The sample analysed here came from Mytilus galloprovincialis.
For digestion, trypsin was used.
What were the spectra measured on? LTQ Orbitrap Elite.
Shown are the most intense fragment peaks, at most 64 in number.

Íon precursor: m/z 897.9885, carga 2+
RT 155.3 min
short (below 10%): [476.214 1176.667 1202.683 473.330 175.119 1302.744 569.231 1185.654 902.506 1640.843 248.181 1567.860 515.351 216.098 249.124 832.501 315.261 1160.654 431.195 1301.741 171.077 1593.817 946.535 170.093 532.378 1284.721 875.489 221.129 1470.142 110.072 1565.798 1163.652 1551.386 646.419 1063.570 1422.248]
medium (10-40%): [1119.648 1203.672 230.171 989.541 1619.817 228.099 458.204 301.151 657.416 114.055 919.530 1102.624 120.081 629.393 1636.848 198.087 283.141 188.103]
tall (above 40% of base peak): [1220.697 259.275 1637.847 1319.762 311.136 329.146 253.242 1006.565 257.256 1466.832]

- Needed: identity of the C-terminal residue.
  Arginine, i.e. R.

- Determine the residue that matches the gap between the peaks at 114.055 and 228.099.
  Delta = 114.044; match: asparagine (N) (residue mass 114.043).

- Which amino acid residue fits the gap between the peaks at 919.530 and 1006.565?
  A difference of 87.035 is observed; it matches serine (S), residue mass 87.032.

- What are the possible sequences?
  [Acetyl]-ANTFVTLSSWNK[TMT6plex]R (prob. 99%)

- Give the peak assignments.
  y8 1220.70
y9 1319.76
b3-H2O 311.14
b3 329.15
y6 1006.57
y10 1466.83
y7 1119.65
y8-NH3 1203.67
cleaved tag 230.17
y6-NH3 989.54
b2 228.10
b4-H2O 458.20
a3 301.15
b1 114.06
y5 919.53
y7-NH3 1102.62
Imm-F 120.08
y3-NH3 629.39
internal NT-H2O 198.09
internal NT-CO 188.10
b4 476.21
y8-H2O 1202.68
y1 175.12
y9-NH3 1302.74
y5-NH3 902.51
y2-NH3 515.35
internal NT 216.10
internal TF 249.12
y4 832.50
y2 532.38
internal TF-CO 221.13
y3 646.42